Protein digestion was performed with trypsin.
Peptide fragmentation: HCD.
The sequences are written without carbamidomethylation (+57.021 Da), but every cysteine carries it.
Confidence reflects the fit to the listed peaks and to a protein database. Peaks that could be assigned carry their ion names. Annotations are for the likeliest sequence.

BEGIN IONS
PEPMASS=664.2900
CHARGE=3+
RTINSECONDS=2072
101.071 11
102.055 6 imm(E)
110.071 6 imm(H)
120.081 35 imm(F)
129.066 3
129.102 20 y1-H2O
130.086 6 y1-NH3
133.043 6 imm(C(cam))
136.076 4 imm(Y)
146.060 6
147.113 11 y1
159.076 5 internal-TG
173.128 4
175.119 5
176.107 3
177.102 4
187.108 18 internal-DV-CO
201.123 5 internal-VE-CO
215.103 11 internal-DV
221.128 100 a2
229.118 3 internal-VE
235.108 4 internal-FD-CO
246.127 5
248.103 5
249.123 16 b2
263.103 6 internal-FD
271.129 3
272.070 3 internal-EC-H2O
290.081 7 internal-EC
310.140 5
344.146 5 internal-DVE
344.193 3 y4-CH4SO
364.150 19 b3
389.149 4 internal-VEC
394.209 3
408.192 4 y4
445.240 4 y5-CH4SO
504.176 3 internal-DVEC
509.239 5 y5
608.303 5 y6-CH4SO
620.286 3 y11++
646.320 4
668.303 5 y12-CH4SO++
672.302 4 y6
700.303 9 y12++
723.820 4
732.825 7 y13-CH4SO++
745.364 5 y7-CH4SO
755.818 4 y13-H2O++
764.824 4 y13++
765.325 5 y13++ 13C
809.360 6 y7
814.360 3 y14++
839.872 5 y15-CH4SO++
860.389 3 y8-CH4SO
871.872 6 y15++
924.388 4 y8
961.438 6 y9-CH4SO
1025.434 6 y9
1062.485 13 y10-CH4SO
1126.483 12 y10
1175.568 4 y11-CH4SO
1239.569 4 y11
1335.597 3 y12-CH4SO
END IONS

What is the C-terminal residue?
Lysine, symbol K.

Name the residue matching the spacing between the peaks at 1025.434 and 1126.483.
Peak-to-peak difference 101.049; matches threonine (T), residue mass 101.048.

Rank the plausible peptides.
TFDVECLTTDHYTGGM(ox)K
How sure: 99%
Other candidates: none in contention

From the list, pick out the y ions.
y1, y4, y5, y6, y7, y8, y9, y10, y11, y12, y13, y14 and y15.

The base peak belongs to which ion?
The identity of the m/z 221.128 peak is a2: the first 2 residues (TF), charge 1+, minus CO.